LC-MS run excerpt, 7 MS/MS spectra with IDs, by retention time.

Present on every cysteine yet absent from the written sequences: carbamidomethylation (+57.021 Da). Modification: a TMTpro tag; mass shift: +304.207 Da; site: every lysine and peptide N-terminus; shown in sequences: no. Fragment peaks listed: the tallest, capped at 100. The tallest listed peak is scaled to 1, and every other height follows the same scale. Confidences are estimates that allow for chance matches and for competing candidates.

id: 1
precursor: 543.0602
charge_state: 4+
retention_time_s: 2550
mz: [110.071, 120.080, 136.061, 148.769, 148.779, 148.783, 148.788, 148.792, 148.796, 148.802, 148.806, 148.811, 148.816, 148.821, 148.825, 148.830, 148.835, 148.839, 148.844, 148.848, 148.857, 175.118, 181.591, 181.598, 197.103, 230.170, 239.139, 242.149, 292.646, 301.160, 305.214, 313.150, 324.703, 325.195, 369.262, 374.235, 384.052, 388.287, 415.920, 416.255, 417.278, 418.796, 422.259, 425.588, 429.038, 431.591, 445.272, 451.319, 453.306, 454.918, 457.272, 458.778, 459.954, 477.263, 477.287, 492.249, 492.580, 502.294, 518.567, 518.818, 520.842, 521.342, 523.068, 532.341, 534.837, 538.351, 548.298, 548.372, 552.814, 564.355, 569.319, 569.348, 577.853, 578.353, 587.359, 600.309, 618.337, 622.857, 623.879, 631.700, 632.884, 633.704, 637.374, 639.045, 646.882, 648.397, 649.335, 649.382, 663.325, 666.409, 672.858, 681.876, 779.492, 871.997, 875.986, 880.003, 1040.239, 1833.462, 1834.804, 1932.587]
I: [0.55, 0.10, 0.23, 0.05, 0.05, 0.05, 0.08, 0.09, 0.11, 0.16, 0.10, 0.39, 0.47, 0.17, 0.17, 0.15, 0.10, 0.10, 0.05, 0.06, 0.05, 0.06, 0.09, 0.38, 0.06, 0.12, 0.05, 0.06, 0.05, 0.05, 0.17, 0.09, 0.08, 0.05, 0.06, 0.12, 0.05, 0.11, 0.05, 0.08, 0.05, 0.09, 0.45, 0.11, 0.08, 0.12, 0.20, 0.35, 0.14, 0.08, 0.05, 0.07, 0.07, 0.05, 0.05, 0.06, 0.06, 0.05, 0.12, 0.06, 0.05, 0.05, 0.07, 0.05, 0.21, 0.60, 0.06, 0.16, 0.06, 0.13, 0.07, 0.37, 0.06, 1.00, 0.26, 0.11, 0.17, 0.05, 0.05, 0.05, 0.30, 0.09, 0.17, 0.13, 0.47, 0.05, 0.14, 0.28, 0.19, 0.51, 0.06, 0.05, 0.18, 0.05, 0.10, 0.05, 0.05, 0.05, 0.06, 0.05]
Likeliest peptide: KVS[+79.9663]YSHIQSK (prob. 0.99)
Annotated peaks: 110.071 immonium H; 305.214 tag ion; 324.703 y3-H2O(2+); 325.195 y3-NH3(2+); 369.262 b1(2+); 418.796 b2(2+); 451.319 y1; 453.306 b3-H3PO4(2+); 458.778 y5(2+); 502.294 b3(2+); 518.567 prec-H3PO4(4+); 518.818 prec-H3PO4(4+) iso1; 534.837 b4-H3PO4(2+); 538.351 y2; 578.353 b5-H3PO4(2+); 618.337 b5-H2O(2+); 646.882 b6-H3PO4(2+); 648.397 y3-H2O; 649.382 y3-NH3; 666.409 y3; 779.492 y4

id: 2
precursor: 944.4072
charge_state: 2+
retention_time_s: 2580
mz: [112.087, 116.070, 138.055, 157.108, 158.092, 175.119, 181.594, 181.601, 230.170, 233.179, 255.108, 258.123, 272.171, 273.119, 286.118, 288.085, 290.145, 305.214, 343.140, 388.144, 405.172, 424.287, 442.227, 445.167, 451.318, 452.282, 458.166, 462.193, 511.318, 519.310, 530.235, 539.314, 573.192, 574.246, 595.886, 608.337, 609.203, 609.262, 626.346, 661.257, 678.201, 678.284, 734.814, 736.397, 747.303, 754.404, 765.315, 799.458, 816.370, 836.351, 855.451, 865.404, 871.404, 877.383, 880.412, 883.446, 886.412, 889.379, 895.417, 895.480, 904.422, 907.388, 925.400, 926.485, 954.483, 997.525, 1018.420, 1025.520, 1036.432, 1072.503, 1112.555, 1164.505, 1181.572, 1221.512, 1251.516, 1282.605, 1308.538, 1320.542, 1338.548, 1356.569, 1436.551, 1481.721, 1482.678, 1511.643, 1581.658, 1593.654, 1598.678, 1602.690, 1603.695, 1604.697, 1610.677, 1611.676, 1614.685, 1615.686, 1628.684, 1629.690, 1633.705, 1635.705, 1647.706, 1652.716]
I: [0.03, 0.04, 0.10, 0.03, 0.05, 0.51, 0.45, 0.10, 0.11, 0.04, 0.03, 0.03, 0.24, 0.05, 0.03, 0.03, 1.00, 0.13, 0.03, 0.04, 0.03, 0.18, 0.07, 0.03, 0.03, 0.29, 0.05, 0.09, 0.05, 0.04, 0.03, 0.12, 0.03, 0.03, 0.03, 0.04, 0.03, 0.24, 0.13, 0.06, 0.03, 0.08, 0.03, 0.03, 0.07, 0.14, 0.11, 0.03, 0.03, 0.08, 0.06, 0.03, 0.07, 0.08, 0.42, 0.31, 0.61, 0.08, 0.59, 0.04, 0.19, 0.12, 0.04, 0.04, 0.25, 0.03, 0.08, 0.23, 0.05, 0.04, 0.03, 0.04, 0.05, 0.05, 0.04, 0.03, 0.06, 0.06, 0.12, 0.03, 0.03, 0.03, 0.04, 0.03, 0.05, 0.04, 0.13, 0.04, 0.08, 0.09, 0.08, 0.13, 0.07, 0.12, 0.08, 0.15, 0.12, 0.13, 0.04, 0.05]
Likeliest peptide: FSSQEAASS[+79.9663]FGDDR (prob. 0.99)
Annotated peaks: 112.087 immonium R-NH3; 157.108 y1-H2O; 158.092 y1-NH3; 175.119 y1; 273.119 y2-NH3; 288.085 GDD internal; 290.145 y2; 305.214 tag ion; 388.144 y3-NH3; 405.172 y3; 424.287 a1; 445.167 y4-NH3; 452.282 b1; 462.193 y4; 511.318 a2; 539.314 b2; 608.337 b3-H2O; 609.262 y5; 626.346 b3; 678.284 y6-H3PO4; 736.397 b4-H2O; 754.404 b4; 765.315 y7-H3PO4; 836.351 y8-H3PO4; 855.451 a5; 883.446 b5; 895.417 prec-H3PO4(2+); 907.388 y9-H3PO4; 926.485 a6; 954.483 b6; 997.525 a7; 1025.520 b7; 1036.432 y10-H3PO4; 1112.555 b8; 1181.572 b9-H3PO4; 1251.516 y12-H3PO4; 1338.548 y13-H3PO4; 1598.678 b12

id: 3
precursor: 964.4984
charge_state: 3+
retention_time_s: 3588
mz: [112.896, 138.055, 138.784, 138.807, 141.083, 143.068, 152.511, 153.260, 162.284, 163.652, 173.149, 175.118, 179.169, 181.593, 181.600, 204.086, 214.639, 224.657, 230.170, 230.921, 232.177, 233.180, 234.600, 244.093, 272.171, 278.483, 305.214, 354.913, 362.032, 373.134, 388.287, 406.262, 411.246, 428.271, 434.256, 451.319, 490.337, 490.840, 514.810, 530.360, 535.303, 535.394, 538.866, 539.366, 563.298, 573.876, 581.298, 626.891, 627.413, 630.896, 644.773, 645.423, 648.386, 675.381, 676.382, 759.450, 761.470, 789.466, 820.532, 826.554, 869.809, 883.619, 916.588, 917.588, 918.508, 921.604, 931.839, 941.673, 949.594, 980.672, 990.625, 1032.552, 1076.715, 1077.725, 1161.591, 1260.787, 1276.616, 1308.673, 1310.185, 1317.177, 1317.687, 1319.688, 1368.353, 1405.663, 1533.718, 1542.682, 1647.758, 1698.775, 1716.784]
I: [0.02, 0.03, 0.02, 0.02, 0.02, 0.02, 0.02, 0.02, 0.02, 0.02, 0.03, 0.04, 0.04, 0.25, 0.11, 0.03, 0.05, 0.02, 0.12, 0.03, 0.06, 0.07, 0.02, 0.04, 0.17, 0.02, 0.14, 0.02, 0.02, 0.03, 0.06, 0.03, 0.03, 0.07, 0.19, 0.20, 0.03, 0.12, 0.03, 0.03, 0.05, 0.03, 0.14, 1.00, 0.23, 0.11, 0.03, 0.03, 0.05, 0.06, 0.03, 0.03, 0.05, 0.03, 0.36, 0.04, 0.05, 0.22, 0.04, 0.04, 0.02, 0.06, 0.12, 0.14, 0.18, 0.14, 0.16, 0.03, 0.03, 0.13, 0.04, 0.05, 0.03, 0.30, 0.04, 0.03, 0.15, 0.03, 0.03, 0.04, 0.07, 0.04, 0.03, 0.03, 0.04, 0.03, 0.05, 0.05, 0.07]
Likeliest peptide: EELLENEDEQNS[+79.9663]PPKK (prob. 0.99)
Annotated peaks: 244.093 EN internal; 305.214 tag ion; 373.134 ENE internal; 406.262 a1; 434.256 b1; 451.319 y1; 490.840 y3(2+); 530.360 PK internal; 535.303 a2; 539.366 y4(2+); 563.298 b2; 573.876 y5-H3PO4(2+); 627.413 PPK internal; 630.896 y6-H3PO4(2+); 648.386 a3; 676.382 b3; 759.450 y8-H3PO4(2+); 761.470 a4; 789.466 b4; 883.619 y2; 918.508 b5; 931.839 prec-H3PO4(3+); 980.672 y3; 1032.552 b6; 1077.725 y4; 1161.591 b7; 1260.787 y6-H3PO4; 1276.616 b8; 1405.663 b9; 1533.718 b10; 1647.758 b11; 1716.784 b12-H3PO4

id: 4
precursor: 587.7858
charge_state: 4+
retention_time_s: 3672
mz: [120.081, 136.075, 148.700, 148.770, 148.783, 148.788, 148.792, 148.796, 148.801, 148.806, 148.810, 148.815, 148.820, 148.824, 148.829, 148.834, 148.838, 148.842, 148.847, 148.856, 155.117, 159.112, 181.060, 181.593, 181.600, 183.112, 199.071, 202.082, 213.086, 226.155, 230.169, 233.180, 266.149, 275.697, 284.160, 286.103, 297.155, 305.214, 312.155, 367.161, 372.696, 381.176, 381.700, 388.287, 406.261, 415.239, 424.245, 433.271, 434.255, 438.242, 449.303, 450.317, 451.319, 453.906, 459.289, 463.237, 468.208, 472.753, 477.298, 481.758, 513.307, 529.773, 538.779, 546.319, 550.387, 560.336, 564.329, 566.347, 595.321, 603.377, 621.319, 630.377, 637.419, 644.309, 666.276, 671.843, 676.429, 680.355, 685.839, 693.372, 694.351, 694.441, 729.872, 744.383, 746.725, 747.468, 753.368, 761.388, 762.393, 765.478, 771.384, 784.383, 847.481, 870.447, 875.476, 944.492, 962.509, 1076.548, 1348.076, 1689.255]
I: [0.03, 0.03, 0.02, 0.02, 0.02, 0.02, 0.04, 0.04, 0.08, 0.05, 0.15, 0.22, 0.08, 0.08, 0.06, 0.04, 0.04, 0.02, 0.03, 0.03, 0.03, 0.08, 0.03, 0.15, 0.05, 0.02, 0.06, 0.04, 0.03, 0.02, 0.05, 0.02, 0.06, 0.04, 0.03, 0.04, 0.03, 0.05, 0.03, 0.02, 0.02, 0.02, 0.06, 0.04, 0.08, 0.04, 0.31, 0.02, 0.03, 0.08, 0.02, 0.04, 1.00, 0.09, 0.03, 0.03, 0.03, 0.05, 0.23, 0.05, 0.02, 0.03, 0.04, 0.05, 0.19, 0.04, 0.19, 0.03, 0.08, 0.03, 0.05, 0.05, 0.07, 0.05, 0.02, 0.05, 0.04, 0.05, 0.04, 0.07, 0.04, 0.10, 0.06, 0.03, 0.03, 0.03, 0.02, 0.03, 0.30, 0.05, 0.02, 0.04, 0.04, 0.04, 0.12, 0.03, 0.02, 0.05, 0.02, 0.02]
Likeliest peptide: TASES[+79.9663]ISNLS[+79.9663]EAGSVK (prob. 0.99)
Annotated peaks: 202.082 SN internal; 275.697 y2(2+); 305.214 tag ion; 406.261 b1; 449.303 a2; 451.319 y1; 459.289 b2-H2O; 477.298 b2; 546.319 b3-H2O; 550.387 y2; 564.329 b3; 637.419 y3; 676.429 y4-H2O; 693.372 b4; 694.441 y4; 747.468 y5-H2O; 762.393 b5-H3PO4; 765.478 y5; 875.476 b6-H3PO4; 962.509 b7-H3PO4; 1076.548 b8-H3PO4

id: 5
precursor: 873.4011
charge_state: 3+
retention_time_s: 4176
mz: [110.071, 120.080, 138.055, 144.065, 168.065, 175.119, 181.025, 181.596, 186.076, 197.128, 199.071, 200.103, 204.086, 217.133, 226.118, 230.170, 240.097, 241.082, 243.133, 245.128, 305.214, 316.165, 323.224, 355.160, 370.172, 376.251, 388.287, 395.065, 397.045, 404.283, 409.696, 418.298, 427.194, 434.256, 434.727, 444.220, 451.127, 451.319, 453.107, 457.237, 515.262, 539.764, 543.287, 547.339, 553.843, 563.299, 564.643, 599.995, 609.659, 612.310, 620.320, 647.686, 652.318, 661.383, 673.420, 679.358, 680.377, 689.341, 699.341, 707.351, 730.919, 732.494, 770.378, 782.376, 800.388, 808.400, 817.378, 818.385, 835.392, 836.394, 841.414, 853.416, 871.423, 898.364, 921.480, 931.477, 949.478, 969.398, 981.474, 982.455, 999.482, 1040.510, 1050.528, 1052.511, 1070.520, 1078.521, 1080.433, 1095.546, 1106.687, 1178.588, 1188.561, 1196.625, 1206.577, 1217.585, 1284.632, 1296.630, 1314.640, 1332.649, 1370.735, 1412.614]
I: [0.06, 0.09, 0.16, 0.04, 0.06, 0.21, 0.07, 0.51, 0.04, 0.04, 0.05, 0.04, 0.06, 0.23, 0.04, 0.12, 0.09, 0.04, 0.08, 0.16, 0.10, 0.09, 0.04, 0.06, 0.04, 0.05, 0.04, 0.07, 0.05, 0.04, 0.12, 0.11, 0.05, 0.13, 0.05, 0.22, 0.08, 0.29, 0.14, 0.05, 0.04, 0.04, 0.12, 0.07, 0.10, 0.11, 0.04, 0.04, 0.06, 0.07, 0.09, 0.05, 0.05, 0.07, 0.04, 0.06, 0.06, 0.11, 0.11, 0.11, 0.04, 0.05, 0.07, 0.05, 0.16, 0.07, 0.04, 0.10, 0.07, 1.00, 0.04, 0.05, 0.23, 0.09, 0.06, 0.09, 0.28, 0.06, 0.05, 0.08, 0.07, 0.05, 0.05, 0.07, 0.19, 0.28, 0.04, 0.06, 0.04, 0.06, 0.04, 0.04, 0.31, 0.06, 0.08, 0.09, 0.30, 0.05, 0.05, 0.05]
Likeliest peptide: EEGSELEQPFAQATSS[+79.9663]VGPDR (prob. 0.90) or EEGSELEQPFAQATS[+79.9663]SVGPDR (prob. 0.05)
Too few site-determining ions to place the modification firmly.
Annotated peaks (best match): 120.080 immonium F; 175.119 y1; 200.103 AQ internal; 217.133 PF-CO internal; 226.118 QP internal; 243.133 EL internal; 245.128 PF internal; 305.214 tag ion; 316.165 PFA internal; 355.160 EQP internal; 370.172 y3-NH3; 427.194 y4-NH3; 434.256 b1; 444.220 y4; 515.262 PFAQA internal; 543.287 y5; 563.299 b2; 612.310 y6-H3PO4; 620.320 b3; 679.358 a4; 689.341 b4-H2O; 699.341 y7-H3PO4; 707.351 b4; 800.388 y8-H3PO4; 808.400 a5; 818.385 b5-H2O; 836.394 b5; 871.423 y9-H3PO4; 898.364 y8; 921.480 a6; 949.478 b6; 969.398 y9; 999.482 y10-H3PO4; 1050.528 a7; 1070.520 y11-H3PO4; 1078.521 b7; 1080.433 y10-NH3; 1178.588 a8; 1188.561 b8-H2O; 1206.577 b8; 1217.585 y12-H3PO4; 1314.640 y13-H3PO4; 1412.614 y13

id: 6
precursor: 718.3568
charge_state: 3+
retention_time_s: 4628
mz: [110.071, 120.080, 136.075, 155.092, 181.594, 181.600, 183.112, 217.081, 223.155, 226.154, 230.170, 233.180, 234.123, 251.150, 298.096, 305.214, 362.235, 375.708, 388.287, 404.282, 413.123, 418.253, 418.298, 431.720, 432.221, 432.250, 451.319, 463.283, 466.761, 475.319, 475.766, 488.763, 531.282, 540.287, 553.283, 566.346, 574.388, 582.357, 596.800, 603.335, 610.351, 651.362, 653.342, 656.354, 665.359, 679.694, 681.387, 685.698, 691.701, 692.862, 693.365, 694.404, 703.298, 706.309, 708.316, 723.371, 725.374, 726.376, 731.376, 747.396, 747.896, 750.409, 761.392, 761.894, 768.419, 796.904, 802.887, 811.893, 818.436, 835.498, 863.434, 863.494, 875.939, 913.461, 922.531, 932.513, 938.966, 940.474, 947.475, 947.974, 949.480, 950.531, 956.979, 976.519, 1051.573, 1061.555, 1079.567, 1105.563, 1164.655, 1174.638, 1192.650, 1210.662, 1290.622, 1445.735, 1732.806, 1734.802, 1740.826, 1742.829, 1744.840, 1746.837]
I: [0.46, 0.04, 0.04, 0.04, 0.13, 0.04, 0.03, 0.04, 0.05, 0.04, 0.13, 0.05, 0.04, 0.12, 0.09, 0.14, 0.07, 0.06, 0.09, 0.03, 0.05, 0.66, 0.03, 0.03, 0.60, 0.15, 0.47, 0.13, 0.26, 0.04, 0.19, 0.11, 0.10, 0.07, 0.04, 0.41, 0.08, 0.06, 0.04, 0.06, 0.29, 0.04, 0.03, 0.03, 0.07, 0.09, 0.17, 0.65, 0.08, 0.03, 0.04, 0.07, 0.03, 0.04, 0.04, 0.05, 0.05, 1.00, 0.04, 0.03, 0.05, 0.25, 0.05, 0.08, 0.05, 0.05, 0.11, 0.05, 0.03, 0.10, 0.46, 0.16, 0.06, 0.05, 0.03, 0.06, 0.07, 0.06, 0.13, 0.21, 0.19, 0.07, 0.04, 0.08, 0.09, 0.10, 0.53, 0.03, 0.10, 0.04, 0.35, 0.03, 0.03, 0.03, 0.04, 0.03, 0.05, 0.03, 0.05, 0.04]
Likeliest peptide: GTFAS[+79.9663]LSELHCDK (prob. 0.99)
Annotated peaks: 110.071 immonium H; 120.080 immonium F; 217.081 SE internal; 223.155 LH-CO internal; 251.150 LH internal; 298.096 HC internal; 305.214 tag ion; 362.235 b1; 413.123 HCD internal; 432.221 y4(2+); 451.319 y1; 463.283 b2; 488.763 y5(2+); 553.283 y6(2+); 566.346 y2; 582.357 a3; 596.800 y7(2+); 610.351 b3; 653.342 y8(2+); 665.359 b10-H3PO4(2+); 681.387 b4; 685.698 prec-H3PO4(3+); 723.371 y10-H3PO4(2+); 726.376 y3; 750.409 b5-H3PO4; 796.904 y11-H3PO4(2+); 802.887 b12-H3PO4(2+); 863.434 y4; 863.494 b6-H3PO4; 950.531 b7-H3PO4; 976.519 y5; 1079.567 b8-H3PO4; 1105.563 y6; 1192.650 b9-H3PO4; 1290.622 b9; 1445.735 y10-H3PO4

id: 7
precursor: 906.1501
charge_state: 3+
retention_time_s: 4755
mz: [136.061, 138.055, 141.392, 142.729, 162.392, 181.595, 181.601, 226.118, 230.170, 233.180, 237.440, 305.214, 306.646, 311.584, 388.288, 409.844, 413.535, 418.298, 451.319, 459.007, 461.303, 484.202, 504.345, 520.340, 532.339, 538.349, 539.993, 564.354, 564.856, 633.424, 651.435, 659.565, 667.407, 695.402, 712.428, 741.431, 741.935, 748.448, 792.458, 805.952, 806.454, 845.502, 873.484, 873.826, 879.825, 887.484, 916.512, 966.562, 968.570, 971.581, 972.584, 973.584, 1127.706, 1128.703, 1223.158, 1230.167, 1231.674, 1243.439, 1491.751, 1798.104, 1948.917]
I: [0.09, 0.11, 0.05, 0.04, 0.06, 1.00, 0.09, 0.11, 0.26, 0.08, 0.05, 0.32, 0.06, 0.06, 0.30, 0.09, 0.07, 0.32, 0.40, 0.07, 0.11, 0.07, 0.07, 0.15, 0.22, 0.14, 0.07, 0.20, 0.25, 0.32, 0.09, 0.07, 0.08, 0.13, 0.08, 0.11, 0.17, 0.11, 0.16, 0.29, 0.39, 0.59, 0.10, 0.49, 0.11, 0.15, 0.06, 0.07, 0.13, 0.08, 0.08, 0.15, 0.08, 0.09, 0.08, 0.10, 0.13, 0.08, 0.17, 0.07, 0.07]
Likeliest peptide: LNYKPQEEYPDLS[+79.9663]K (prob. 0.99)
Annotated peaks: 305.214 tag ion; 418.298 b1; 451.319 y1; 484.202 PQEE internal; 504.345 a2; 520.340 y2-H3PO4; 532.339 b2; 564.354 b4(2+); 564.856 b4(2+) iso1; 633.424 y3-H3PO4; 667.407 a3; 695.402 b3; 741.431 b7(2+); 741.935 b7(2+) iso1; 748.448 y4-H3PO4; 805.952 b8(2+); 806.454 b8(2+) iso1; 845.502 y5-H3PO4; 873.484 prec-H3PO4(3+); 887.484 b9(2+); 1127.706 b4; 1128.703 b4 iso1; 1491.751 y10-H3PO4

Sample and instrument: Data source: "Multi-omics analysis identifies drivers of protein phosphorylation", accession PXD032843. Material from Mus musculus was analysed. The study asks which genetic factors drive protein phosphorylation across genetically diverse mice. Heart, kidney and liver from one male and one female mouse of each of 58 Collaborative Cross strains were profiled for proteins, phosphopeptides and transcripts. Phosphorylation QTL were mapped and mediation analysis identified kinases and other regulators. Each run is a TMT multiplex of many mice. Experimental condition: strain: Collaborative Cross strains (mixed in multiplex); material: heart; treatment: fasted 6 hours; extract: Fe-NTA phosphopeptide enrichment; multiplexed samples: male and female mice of 58 Collaborative Cross strains plus pooled reference. For digestion, trypsin was used. Note that fragmentation was by HCD.